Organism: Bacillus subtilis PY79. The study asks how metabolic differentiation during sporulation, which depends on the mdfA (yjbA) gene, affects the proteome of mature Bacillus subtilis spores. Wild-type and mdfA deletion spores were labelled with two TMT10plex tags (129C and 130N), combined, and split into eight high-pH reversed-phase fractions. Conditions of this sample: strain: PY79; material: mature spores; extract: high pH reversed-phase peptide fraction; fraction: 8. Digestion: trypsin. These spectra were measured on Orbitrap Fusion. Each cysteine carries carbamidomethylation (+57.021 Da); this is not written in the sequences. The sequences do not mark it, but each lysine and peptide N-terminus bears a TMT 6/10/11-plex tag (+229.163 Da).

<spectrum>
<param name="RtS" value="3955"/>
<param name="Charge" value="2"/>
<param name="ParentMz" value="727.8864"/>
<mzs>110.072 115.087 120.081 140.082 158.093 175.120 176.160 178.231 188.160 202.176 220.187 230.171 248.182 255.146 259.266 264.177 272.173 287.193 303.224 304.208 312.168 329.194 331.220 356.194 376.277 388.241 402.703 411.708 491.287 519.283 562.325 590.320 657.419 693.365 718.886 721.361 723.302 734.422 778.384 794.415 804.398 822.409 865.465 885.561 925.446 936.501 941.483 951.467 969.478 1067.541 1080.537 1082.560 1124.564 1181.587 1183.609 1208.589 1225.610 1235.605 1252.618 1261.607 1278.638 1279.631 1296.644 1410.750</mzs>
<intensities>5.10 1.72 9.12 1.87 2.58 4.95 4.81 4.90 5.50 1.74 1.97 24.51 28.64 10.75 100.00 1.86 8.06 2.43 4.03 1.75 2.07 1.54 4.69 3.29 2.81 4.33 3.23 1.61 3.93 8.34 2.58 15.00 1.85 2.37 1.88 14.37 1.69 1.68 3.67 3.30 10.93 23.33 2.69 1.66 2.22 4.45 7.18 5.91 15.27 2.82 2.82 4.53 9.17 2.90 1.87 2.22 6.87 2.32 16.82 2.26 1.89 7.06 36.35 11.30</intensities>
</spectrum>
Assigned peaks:
y(1)+ +R: 175.120
y(2)+ +P: 272.173
y(6)+: 734.422
y(7)+ +M: 865.465
y(8)+ +A: 936.501
y(9)+ +M: 1067.541
y(10)+ +G: 1124.564
b(1)+ +T: 331.220
b(2)+ +G: 388.241
b(3)+ +M: 519.283
b(4)+ +A: 590.320
b(5)+ +M: 721.361
b(6)+ +T: 822.409
b(7)+ +F: 969.478
b(8)+ +I: 1082.560
b(9)+ +T: 1183.609
y(1)-NH3+: 158.093
y(2)-NH3+: 255.146
y(3)-NH3+: 356.194
b(6)-H2O+: 804.398
b(7)-H2O+: 951.467
a(1)+: 303.224
a(3)+: 491.287
a(4)+: 562.325
a(5)+: 693.365
a(6)+: 794.415
a(7)+: 941.483
p-H2O++: 718.886
Imm-F: 120.081
intact tag: 230.171
Match: TGMAMTFITPR - 0.99
Modifications: only the fixed ones
Theoretical neutral mass: 1453.7624 Da
Mass error: -2.9 ppm
Share of listed intensity explained: 44%
From protein: DEAD-box ATP-dependent RNA helicase CshA (cshA, P96614)
Residues: 338-348
Taxon: Bacillus subtilis
Precursor neutral mass: 1453.758 Da
Stretches of unproven order: none